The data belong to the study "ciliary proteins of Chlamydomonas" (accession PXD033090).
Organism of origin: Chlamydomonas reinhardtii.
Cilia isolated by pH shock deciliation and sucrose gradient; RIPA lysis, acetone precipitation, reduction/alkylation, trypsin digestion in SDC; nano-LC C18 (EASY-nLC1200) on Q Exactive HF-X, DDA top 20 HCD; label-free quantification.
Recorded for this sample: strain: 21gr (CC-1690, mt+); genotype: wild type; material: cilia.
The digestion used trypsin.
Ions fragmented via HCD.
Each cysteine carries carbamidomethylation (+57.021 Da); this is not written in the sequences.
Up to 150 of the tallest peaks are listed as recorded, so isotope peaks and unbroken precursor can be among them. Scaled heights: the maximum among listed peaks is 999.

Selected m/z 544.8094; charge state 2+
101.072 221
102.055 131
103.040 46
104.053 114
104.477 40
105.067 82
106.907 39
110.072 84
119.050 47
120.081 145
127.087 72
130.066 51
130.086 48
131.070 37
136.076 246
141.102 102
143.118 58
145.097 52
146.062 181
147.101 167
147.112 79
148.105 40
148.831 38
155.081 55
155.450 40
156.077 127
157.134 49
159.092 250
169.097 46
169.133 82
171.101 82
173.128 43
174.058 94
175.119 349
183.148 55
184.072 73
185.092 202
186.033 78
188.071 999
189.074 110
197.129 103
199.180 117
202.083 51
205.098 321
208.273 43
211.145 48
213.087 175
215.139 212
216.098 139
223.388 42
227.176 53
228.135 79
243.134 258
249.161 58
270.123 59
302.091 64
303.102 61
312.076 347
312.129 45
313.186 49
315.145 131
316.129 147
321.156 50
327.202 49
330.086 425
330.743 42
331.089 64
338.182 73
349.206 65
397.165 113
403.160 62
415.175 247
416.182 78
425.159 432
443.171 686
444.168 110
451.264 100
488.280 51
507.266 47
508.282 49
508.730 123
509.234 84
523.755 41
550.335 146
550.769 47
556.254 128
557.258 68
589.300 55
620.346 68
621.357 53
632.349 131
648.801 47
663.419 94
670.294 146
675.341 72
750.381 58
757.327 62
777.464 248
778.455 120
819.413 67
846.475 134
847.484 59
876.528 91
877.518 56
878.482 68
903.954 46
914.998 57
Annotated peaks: 175.119 [y_1], 338.182 [y_2], 451.264 [y_3], 550.335 [y_4], 663.419 [y_5], 777.464 [y_6], 876.528 [y_7], 213.087 [b_2], 321.156 [y_2-NH3], 620.346 [b_6-H2O], 185.092 [a_2], 136.076 [imm. Y]
Sequence: DPVNLVIYR
Estimated confidence: very strong
Precursor mass error: +1.5 ppm; Backbone bonds with an ion: 7 of 8; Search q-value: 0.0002; Protein match: UBX domain-containing protein (CHLRE_06g293900v5, A0A2K3DQG3); Residues: 410-418; Protein's organism: Chlamydomonas reinhardtii; Residues whose order the peaks leave open: D1-P2